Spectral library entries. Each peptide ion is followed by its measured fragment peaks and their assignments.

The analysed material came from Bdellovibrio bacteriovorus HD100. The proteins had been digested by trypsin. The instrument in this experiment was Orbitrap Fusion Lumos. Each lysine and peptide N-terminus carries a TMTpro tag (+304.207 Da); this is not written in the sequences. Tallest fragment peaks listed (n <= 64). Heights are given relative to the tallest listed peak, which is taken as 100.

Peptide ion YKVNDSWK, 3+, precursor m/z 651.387
226.826:14
230.170:19
232.177:8
233.179:8
305.214:14 tag ion
323.225:6
355.069:3
359.028:6
388.288:7
436.795:3
440.283:7 a1
450.792:10 b2++
451.321:33 y1
468.278:14 b1
486.329:4
500.329:7 b3++
508.841:2
557.351:7 b4++
564.305:2
614.862:28 b5++
623.351:5
637.400:9 y2
645.712:8 parent-NH3+++
658.380:11 b6++
724.431:36 y3
737.420:8
740.442:4
742.940:8 y7++
745.461:4
751.419:6 b7++
824.470:13
887.500:9
896.008:56
896.507:100
898.011:48
899.015:63
900.578:3 b2
911.007:4
913.517:4
953.493:16 y5
1052.569:9 y6
1067.575:6
1068.584:13
1071.592:7
1073.596:8
1158.632:2
1228.719:8 b5
1313.698:3
1315.747:3 b6
1324.732:4
1329.746:3
1341.688:4
1486.804:3
1493.802:2
1558.824:4
1559.829:5
1565.841:4
1567.852:4
1613.846:6
1629.873:23
1631.872:37
1637.890:21
1641.906:30
1643.906:13
Certainty: 0.99

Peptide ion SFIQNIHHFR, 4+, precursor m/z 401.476
110.071:21 H immonium
120.081:47 F immonium
175.118:14 y1
200.139:4
225.098:10
226.082:6
226.822:35
230.126:5 y3++
242.150:4 internal IQ
243.108:9 internal QN
275.125:6 internal HH
298.656:34 y4++
305.214:16 tag ion
322.187:29 y2
338.182:5
356.192:7 internal IQN
360.190:4
364.251:15 a1
374.235:20
391.241:7
392.246:100 b1
412.220:6 y6++
417.704:4
442.219:10 y3-NH3
448.228:9
459.246:68 y3
467.242:36
467.736:49 y7-NH3++
476.225:8
504.310:10
511.319:30 a2
515.270:3
521.303:17 b2-H2O
538.312:4
539.314:76 b2
579.279:4 y4-NH3
596.304:55 y4
603.379:4
606.289:4
613.284:3
624.404:2 a3
652.397:6 b3
694.443:2
709.387:17 y5
719.371:2
745.391:2
777.380:2
806.404:2 y6-NH3
823.430:13 y6
834.396:7
857.609:2
887.433:1
917.019:1
951.492:2 y7
1001.903:2
1003.374:2
1155.851:2
1403.085:2
Certainty: 0.99

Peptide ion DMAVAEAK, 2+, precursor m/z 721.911
226.812:8
226.828:20
230.170:17
233.180:4
243.389:2
305.214:11 tag ion
322.180:3
336.175:3
388.288:4
392.247:2 a1
417.210:2
420.241:25 b1
426.215:3
435.223:2
451.319:22 y1
477.046:2
522.357:21 y2
523.286:4 a2
525.299:3
534.284:3
551.281:14 b2
565.309:2
592.327:2
593.329:2
594.322:7 a3
596.338:4
622.256:3
622.318:35 b3
633.392:2 y3-H2O
635.366:5
651.401:16 y3
660.367:2
664.379:3
693.392:5
694.405:8
712.906:5 parent-H2O++
735.411:2
745.368:3
768.383:6
792.425:19 b5
821.505:11 y5
851.424:4
866.459:4
869.436:2
892.542:7 y6
893.466:3 a6
921.466:26 b6
940.473:3
992.503:15 b7
1003.545:3
1004.055:4
1010.517:3
1023.585:12 y7
1056.529:2
1128.559:2
1138.616:7
1155.874:2
1213.650:6
1267.679:5
1281.682:23
1285.690:100
1287.697:27
1313.689:2
1315.695:2
Certainty: 0.99

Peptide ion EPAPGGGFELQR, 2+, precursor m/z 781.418
175.119:11 y1
226.812:10
226.828:30
230.170:5
232.176:5
243.416:3
286.151:4 y2-NH3
303.177:5 y2
304.232:3
305.213:8 tag ion
367.113:4
406.261:17 a1
416.260:10 y3
434.257:61 b1
451.320:7
458.741:3
461.307:3
531.311:7 b2
545.233:4 internal PGGGFE
552.368:3
562.733:4
574.354:3 a3
602.348:19 b3
680.322:5
745.485:4
749.390:5 y6
756.422:4 b5
762.397:4
772.408:4 parent-H2O++
772.895:4
838.491:4
870.467:6 b7
943.458:6 y9-NH3
960.490:26 y9
1111.557:7 y11-NH3
1128.579:100 y11
1146.573:4 b9
1155.748:4
1213.599:3
1237.927:3
1257.632:6
1329.651:3
1332.663:6
1383.665:9
1387.714:5 b11
1389.697:5
1400.693:43
1401.692:68
1404.697:35
1406.705:32
Certainty: 0.99

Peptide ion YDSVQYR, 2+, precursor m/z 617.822
208.067:8
226.819:100
229.093:68
230.170:19
243.401:12
342.177:52
447.327:10
451.320:31
477.067:8
496.270:13
509.989:9
518.360:27
546.792:11
583.300:11 b2
609.304:8 parent-NH3++
652.340:78 y5
666.411:18
670.337:19 b3
701.380:10
745.432:19
769.411:15 b4
780.429:13
781.436:39
894.522:21
897.464:18 b5
1056.486:14
1062.499:19
1073.500:74
1074.500:93
1077.515:32
1079.519:61
Certainty: 0.95